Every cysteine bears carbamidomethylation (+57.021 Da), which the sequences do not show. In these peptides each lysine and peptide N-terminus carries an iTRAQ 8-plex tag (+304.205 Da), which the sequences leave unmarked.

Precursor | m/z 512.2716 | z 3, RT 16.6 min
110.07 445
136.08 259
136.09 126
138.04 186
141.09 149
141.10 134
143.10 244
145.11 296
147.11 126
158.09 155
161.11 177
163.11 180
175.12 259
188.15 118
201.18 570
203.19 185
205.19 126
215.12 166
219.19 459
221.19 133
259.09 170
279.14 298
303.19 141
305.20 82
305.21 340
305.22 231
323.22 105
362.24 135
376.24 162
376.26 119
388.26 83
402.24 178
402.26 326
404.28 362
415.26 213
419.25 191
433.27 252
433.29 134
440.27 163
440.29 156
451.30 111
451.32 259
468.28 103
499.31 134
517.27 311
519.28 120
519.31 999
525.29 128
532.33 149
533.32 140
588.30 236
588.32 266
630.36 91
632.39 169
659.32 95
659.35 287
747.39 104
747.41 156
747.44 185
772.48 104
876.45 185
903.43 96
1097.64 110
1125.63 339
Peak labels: 175.12: y1; 517.27: y5; 588.32: y6; 659.35: y7; 903.43: y9; 404.28: b1; 519.31: b2; 632.39: b3; 747.41: b4; 876.45: b5; 158.09: y1-NH3; 305.21: cleaved tag
Top hit: VDIDEAADVAGR
How sure: high, 90%
Calculated monoisotopic mass: 1533.7942 Da; Precursor error: -0.8 ppm; Explained intensity: 27%; Backbone bonds with an ion: 8 of 11; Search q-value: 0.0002; Organism: Arachis hypogaea; Order not shown by the fragments: D8-G11

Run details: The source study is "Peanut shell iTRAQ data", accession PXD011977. Sample source (organism): Arachis hypogaea. Conditions of this sample: run type: fraction series; material: shell; extract: high-pH reversed-phase peptide fraction; itraq channels: mixed treatment conditions. The peptides come from proteins digested with trypsin. What were the spectra measured on? TripleTOF 5600.